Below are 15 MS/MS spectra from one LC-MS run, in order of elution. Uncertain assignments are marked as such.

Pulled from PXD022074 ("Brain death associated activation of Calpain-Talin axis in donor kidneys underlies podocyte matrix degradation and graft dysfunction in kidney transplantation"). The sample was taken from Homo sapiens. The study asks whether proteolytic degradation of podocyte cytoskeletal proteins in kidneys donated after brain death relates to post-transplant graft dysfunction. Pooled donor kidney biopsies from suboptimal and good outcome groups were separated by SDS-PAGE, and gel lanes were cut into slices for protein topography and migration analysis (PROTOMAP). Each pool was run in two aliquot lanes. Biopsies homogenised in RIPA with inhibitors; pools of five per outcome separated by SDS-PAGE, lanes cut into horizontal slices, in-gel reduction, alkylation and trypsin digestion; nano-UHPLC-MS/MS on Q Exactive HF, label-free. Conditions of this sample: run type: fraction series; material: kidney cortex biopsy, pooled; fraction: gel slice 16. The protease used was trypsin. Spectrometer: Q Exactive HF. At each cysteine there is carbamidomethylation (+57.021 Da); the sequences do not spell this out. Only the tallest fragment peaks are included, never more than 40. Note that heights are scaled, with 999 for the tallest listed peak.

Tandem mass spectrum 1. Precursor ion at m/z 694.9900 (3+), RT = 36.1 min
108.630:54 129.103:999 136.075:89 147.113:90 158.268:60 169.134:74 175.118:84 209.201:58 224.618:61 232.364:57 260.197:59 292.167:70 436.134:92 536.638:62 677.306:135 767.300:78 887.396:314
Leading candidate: KKDMSPPFICEETDEQK with an M+1 precursor
Confidence: about even
Runners-up: ATQM(+15.99)PEGGQGAPPMYQLYK, less likely
Another sequence also explains some of the peaks.
Fragment ions (first sequence): b2^2 (129.103), y1 (147.113)

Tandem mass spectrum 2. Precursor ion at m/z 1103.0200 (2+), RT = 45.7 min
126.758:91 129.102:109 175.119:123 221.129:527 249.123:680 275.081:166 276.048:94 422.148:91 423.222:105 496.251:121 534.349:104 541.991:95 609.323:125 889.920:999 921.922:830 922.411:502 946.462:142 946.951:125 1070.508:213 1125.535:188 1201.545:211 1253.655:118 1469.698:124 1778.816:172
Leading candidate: TFLPEM(+15.99)SEKCEVLQYSAR with an M+1 precursor
Confidence: highly likely
Runners-up: -
Fragment ions: y1 (175.119), a2 (221.129), b2 (249.123), y4 (496.251), y15-CH4SO^2 (889.920), y15^2 (921.922), y9 (1125.535), y12 (1469.698)

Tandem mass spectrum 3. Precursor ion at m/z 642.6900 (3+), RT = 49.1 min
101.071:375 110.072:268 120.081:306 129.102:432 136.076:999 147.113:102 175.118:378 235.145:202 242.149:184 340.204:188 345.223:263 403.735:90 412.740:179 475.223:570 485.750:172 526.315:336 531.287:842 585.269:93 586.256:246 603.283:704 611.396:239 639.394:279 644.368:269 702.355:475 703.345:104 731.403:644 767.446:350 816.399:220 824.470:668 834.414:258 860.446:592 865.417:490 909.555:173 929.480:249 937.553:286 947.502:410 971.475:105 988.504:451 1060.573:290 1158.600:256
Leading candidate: QRLQIQGLQESLGEGIR with an M+1 precursor
Confidence: almost certain
Runners-up: -
Fragment ions: a1 (101.071), y1 (175.118), internal LQ (242.149), y3 (345.223), b7-H2O^2 (403.735), b7^2 (412.740), y9-H2O^2 (485.750), b4 (526.315), y5 (531.287), a5 (611.396), b5 (639.394), y6 (644.368), y7 (731.403), b6 (767.446), b7 (824.470), y8 (860.446), a8 (909.555), b8 (937.553), y9-NH3 (971.475), y9 (988.504), y11 (1158.600)

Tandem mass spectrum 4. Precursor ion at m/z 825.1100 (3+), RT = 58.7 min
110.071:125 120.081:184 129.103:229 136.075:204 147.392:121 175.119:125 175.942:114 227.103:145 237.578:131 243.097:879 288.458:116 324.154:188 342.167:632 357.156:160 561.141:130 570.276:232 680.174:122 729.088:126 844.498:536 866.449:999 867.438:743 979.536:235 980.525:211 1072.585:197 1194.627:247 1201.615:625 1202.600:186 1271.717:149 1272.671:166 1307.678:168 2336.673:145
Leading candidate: RFVGLGTLPMQAPELAVKEMER with an M+1 precursor
Confidence: about even
Runners-up: -
Fragment ions: imm F (120.081), y1 (175.119), internal PMQ (357.156), b8 (844.498), b10 (1072.585), y10 (1201.615), b12 (1271.717), y11 (1272.671)

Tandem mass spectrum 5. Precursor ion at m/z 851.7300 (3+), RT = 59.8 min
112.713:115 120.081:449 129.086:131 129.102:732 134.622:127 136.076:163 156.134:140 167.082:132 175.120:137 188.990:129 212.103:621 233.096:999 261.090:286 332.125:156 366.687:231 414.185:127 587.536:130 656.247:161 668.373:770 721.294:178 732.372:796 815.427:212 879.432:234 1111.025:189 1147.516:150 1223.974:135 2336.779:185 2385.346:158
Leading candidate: EMAPNMAEWDQKELFPVDVM(+15.99)R with an M+1 precursor
Confidence: highly likely
Runners-up: -
Fragment ions: imm F (120.081), y1 (175.120), internal PN (212.103), a2 (233.096), b2 (261.090), b3 (332.125), y6^2 (366.687), b6-H2O (656.247), y6-CH4SO (668.373), y6 (732.372), y7 (879.432), y18^2 (1111.025)

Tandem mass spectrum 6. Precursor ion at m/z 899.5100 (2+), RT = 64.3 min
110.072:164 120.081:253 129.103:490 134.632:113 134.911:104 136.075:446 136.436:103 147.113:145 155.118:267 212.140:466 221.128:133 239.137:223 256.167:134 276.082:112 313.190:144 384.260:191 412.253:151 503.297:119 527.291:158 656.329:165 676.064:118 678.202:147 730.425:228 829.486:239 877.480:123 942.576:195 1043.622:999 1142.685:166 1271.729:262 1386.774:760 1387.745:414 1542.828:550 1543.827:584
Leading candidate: (+26.02)-TKGVDEVTIVNILTNR
Confidence: highly likely
Runners-up: -
Fragment ions: b2-NH3 (239.137), b2 (256.167), b3 (313.190), a4 (384.260), b4 (412.253), y4 (503.297), b5 (527.291), b6 (656.329), y6 (730.425), y7 (829.486), y8 (942.576), y9 (1043.622), y10 (1142.685), y11 (1271.729), y12 (1386.774), y14 (1542.828), y14+i (1543.827)

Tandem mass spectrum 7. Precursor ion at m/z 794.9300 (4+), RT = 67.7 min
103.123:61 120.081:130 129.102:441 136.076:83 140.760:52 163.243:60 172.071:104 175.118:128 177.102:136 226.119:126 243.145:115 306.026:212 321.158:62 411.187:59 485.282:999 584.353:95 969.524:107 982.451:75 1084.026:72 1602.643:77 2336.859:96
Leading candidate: TRNIVTGLGIGALVLAIYGYTFYSISQER with an M+1 precursor
Confidence: about even
Runners-up: TRNIVTGLGIGALVLAIYGYTFYSISQ(+0.98)ER, less likely
The 1 Da shift has two readings: isotope or deamidation.
Fragment ions (first sequence): imm F (120.081), imm Y (136.076), y1 (175.118), b4^2 (243.145), b4 (485.282), b5 (584.353)

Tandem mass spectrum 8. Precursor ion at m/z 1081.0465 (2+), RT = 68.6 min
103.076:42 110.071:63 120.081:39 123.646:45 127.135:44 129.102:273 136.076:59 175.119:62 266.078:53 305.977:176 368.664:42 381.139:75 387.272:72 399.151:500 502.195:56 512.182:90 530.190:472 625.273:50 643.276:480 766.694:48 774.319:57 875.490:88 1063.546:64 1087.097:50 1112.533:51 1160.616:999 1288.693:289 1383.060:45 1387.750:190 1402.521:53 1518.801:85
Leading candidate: (+26.02)-EGADMLMVKPGMPYLDIVR
Confidence: highly likely
Runners-up: -
Fragment ions: imm Y (136.076), y1 (175.119), b4-H2O (381.139), y3 (387.272), b4 (399.151), a5 (502.195), b5-H2O (512.182), b5 (530.190), b6-H2O (625.273), b6 (643.276), b7 (774.319), y7 (875.490), y9 (1063.546), y10 (1160.616), y11 (1288.693), y12 (1387.750), y13 (1518.801)

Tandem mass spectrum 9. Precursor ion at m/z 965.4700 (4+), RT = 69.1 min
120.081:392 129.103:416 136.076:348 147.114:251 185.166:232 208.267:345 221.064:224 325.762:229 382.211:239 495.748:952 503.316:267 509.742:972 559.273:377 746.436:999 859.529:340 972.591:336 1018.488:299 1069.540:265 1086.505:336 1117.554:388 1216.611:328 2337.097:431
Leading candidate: M(+15.99)ENFRPNIVVTGCDAFEEDTWDELLIGSVEVKK with an M+2 precursor
Confidence: highly likely
Runners-up: -
Fragment ions: imm F (120.081), y1-H2O (129.103), y1 (147.114), y4 (503.316), b8^2 (509.742), b9^2 (559.273), y7 (746.436), y8 (859.529), y9 (972.591), b8 (1018.488), b9 (1117.554), b10 (1216.611)

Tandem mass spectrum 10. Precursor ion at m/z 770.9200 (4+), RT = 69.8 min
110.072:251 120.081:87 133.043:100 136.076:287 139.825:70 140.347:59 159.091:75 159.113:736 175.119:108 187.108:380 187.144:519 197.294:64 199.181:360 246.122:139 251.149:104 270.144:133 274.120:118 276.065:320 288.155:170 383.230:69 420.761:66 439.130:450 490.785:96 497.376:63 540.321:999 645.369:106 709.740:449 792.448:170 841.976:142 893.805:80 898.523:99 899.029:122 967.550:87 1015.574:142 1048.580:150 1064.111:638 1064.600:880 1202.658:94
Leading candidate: SVTICDYLPPHLVIYIDVPVPEVQRR with an M+2 precursor
Confidence: highly likely
Runners-up: -
Fragment ions: imm H (110.072), imm C(cam) (133.043), imm Y (136.076), a2 (159.113), y1 (175.119), b2 (187.108), internal HL (251.149), b3-H2O (270.144), internal IC (274.120), internal CD (276.065), b3 (288.155), b4-H2O (383.230), internal CDY (439.130), y8^2 (490.785), y9^2 (540.321), y11-H2O^2 (645.369), y18^3 (709.740), y13^2 (792.448), y14^2 (841.976), y15^2 (898.523), y15^2+i (899.029), y17^2 (1015.574), y18^2 (1064.111)

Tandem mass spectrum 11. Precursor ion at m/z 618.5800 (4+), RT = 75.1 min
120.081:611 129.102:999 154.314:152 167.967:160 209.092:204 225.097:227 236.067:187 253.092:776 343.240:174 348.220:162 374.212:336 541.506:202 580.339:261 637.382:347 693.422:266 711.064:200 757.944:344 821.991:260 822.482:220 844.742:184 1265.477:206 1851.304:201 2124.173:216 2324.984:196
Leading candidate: DHSPDQFKELILTLCDLIRR with an M+2 precursor
Confidence: highly likely
Runners-up: -
Fragment ions: imm F (120.081), a2 (225.097), b2 (253.092), y9^2 (580.339), y11^2 (693.422), y12^2 (757.944), y13^2 (821.991)

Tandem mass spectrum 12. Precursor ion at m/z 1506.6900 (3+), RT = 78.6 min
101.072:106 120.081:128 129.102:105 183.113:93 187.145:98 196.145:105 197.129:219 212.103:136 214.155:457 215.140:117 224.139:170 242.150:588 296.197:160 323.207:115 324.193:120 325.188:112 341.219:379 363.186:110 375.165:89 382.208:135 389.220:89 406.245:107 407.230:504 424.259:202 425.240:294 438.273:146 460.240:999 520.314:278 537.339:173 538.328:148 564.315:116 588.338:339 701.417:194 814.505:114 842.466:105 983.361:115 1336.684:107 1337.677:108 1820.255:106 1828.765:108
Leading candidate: QLVTLFSAPN(+0.98)YCGEFDNAGGMMSVDETLMCSFQILKPSEK with an M+2 precursor
Confidence: less likely
Runners-up: QLVTLFSAPNYCGEFDN(+0.98)AGGMMSVDETLMCSFQILKPSEK with an M+2 precursor, less likely; QLVTLFSAPNYCGEFDNAGGMMSVDETLMCSFQILKPSEK with an M+3 precursor, less likely; QLVTLFSAPNYCGEFDNAGGMMSVDETLMCSFQ(+0.98)ILKPSEK with an M+2 precursor, less likely
The 1 Da shift has two readings: isotope or deamidation.
Fragment ions (first sequence): a1 (101.072), imm F (120.081), y1-H2O (129.102), internal TL-CO (187.145), internal TL-H2O (197.129), a2 (214.155), internal TL (215.140), b2-H2O (224.139), b2 (242.150), b3-H2O (323.207), b3-NH3 (324.193), b3 (341.219), y3 (363.186), internal FQI (389.220), b4-H2O (424.259), b4-NH3 (425.240), y4 (460.240), b5-H2O (537.339), b5-NH3 (538.328), y5 (588.338), y6 (701.417), y7 (814.505), b8-H2O (842.466), y11 (1336.684), y11+i (1337.677), y32-NH3^2 (1820.255), y32^2 (1828.765)

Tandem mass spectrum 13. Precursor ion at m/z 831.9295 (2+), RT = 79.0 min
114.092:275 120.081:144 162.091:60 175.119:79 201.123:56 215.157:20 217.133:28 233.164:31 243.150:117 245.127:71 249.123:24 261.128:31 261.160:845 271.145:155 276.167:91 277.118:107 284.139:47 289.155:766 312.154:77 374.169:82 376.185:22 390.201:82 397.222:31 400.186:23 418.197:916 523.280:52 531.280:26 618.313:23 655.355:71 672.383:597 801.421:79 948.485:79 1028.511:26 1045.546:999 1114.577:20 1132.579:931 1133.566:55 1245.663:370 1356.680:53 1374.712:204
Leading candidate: (+42.01)-VFEISPFEPWITR
Confidence: more likely than not
Runners-up: -
Fragment ions: a1 (114.092), imm F (120.081), y1 (175.119), internal IS (201.123), internal PF-CO (217.133), internal PF (245.127), internal FE-CO (249.123), a2 (261.160), b2-H2O (271.145), y2 (276.167), internal FE (277.118), internal PW (284.139), b2 (289.155), internal PFE (374.169), a3 (390.201), internal PWI (397.222), b3-H2O (400.186), b3 (418.197), y8^2 (523.280), b4 (531.280), b5 (618.313), y5-NH3 (655.355), y5 (672.383), y6 (801.421), y7 (948.485), y8-NH3 (1028.511), y8 (1045.546), y9-H2O (1114.577), y9 (1132.579), y10 (1245.663), y11 (1374.712)

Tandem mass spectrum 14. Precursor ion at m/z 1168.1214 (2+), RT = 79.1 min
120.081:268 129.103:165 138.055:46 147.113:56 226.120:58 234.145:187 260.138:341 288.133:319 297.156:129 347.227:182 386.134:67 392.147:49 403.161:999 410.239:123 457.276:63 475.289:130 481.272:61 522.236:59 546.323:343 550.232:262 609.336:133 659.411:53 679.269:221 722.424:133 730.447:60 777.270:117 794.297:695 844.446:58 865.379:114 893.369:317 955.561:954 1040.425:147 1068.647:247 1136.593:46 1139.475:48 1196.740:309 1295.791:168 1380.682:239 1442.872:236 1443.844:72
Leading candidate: (+26.02)-NFDFEDVFVKIPQAIAQLSK
Confidence: highly likely
Runners-up: -
Fragment ions: imm F (120.081), y1-H2O (129.103), y1 (147.113), internal PQ (226.120), y2 (234.145), a2 (260.138), b2 (288.133), internal PQA (297.156), y3 (347.227), b3-NH3 (386.134), internal DFE (392.147), b3 (403.161), internal IPQA (410.239), y4-H2O (457.276), y4 (475.289), a4 (522.236), y5 (546.323), b4 (550.232), internal PQAIAQ (609.336), y6 (659.411), b5 (679.269), y7 (730.447), b6-NH3 (777.270), b6 (794.297), b7 (893.369), y9 (955.561), b8 (1040.425), y10 (1068.647), y11 (1196.740), y12 (1295.791), b11 (1380.682), y13 (1442.872)

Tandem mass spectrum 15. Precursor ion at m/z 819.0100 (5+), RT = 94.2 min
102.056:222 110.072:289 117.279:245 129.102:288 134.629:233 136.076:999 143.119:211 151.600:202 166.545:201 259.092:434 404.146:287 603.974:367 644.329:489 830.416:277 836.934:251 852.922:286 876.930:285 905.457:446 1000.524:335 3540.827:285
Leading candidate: EEYMLNNAVGSCQKPYVALIHGITMGGGVGLSVHGQFR with an M+1 precursor
Confidence: about even
Runners-up: EEYMLNN(+0.98)AVGSCQKPYVALIHGITMGGGVGLSVHGQFR, less likely; EEYMLN(+0.98)NAVGSCQKPYVALIHGITMGGGVGLSVHGQFR, less likely
The 1 Da shift has two readings: isotope or deamidation.
Fragment ions (first sequence): a1 (102.056), imm H (110.072), imm Y (136.076), b2 (259.092), b3-H2O (404.146), y18^3 (603.974), y5 (644.329), y7 (830.416), y17^2 (836.934), y18^2 (905.457), y9 (1000.524)